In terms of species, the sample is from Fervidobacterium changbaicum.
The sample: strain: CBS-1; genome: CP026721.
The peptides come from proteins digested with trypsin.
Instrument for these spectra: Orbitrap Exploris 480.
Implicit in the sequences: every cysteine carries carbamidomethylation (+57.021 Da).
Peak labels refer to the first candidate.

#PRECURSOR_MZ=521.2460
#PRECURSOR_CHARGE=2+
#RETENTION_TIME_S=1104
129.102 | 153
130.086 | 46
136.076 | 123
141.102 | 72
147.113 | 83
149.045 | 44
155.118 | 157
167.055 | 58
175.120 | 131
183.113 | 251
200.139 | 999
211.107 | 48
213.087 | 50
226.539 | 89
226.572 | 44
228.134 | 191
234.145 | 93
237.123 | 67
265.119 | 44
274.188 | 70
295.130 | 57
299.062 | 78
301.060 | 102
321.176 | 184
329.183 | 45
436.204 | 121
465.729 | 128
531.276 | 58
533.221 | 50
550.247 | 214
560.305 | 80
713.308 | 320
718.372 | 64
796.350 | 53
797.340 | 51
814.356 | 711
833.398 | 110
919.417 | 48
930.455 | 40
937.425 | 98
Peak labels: 147.113 (y1 +K), 234.145 (y2 +S), 321.176 (y3 +S), 436.204 (y4 +D), 550.247 (y5 +N), 713.308 (y6 +Y), 814.356 (y7 +T), 228.134 (b2 +NL), 329.183 (b3 +T), 129.102 (y1-H2O), 130.086 (y1-NH3), 533.221 (y5-NH3), 796.350 (y7-H2O), 211.107 (b2-NH3), 200.139 (a2), 237.123 (internal-TY-CO), 265.119 (internal-TY), 136.076 (immonium Y)
Interpretation: NLTYNDSSK (prob. 0.99)
Mods: none; Explained intensity: 65%; Protein: GLUG domain-containing protein (CBS1_07545, A0ABX5QT97); Position in protein: 488-496; Order taken from the database: N1-L2